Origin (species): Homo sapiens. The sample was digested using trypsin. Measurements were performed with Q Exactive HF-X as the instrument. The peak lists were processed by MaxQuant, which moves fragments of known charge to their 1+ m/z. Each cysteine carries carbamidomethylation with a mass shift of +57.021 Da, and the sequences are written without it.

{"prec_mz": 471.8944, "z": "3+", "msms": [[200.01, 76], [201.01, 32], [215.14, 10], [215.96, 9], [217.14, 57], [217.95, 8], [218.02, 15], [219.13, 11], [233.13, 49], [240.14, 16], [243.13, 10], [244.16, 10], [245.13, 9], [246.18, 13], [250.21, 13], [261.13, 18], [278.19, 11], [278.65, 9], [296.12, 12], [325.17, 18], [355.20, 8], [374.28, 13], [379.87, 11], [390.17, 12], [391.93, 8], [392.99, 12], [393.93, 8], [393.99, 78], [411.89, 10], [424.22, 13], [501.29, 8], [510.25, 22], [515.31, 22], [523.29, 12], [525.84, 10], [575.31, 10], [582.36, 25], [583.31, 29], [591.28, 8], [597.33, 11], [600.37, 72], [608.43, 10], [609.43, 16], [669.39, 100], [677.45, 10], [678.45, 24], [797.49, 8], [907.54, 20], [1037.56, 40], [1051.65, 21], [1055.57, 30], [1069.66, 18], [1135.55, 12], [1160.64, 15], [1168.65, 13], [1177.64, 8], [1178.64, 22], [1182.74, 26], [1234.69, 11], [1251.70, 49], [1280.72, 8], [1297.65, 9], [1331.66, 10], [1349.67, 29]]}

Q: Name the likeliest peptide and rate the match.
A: M[+15.9949]LEEKS[+79.9663]PEKVK (very strong)

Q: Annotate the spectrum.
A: 246.18 (y2+) | 374.28 (y3+) | 600.37 (y5+) | 261.13 (b2+) | 390.17 (b3+) | 582.36 (y5-H2O+) | 669.39 (y6-H3PO4+) | 797.49 (y7-H3PO4+) | 1055.57 (y9-H3PO4+) | 1135.55 (y9-H2O+) | 1168.65 (y10-H3PO4+) | 583.31 (b5-CH4SO+) | 233.13 (a2+) | 355.20 (internal PEK)

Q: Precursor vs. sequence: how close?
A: -0.6 ppm, based on a calculated m/z of 471.8947.

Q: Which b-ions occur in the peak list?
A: b2 and b3.

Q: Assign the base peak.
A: The peak at m/z 669.39 is assigned to y6-H3PO4+, which represents the last 6 residues (SPEKVK), charge 1+ after loss of phosphoric acid.

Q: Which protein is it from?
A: Microtubule-associated protein 1A (MAP1A, P78559), residues 1595 to 1605.